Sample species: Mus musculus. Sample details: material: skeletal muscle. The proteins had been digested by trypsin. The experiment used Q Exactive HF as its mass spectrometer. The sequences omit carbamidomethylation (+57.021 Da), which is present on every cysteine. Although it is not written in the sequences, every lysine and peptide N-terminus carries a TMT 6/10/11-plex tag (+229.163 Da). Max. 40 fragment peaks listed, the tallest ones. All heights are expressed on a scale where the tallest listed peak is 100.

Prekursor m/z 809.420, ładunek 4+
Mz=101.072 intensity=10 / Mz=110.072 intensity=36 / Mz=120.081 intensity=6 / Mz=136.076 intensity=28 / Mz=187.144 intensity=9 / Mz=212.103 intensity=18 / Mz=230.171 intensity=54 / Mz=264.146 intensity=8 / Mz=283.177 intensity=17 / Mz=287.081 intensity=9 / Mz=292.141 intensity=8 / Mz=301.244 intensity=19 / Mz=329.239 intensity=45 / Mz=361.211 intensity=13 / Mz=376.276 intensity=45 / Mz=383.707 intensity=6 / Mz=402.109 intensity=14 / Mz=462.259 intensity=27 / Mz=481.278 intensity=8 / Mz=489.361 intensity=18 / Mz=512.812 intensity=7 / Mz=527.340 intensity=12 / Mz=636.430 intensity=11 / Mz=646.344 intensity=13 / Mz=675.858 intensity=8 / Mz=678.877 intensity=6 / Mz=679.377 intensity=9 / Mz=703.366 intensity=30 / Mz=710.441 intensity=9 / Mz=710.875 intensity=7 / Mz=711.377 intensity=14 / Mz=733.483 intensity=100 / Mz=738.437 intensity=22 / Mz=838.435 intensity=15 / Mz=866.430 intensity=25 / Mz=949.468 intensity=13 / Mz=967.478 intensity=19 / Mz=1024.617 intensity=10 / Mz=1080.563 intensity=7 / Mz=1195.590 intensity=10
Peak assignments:
376.276,y1 +K
489.361,y2 +I
636.430,y3 +F
733.483,y4 +P
1024.617,y7 +PGH
512.812,y7++
361.211,b1 +M
462.259,b2 +T
646.344,b4 +PS
703.366,b5 +G
866.430,b6 +Y
967.478,b7 +T
1080.563,b8 +L
1195.590,b9 +D
949.468,b7-H2O
838.435,a6
212.103,int(NP)
292.141,int(PGH)
101.072,Q immonium
110.072,H immonium
120.081,F immonium
136.076,Y immonium
230.171,intact tag
First choice: MTPSGYTLDQCIQTGVDNPGHPFIK (confidence 99%)
Modifications: only the fixed ones | Theoretical neutral mass: 3233.6255 Da | Share of listed intensity explained: 70% | From protein: Creatine kinase S-type, mitochondrial (Ckmt2, Q6P8J7) | Measured neutral mass: 3233.651 Da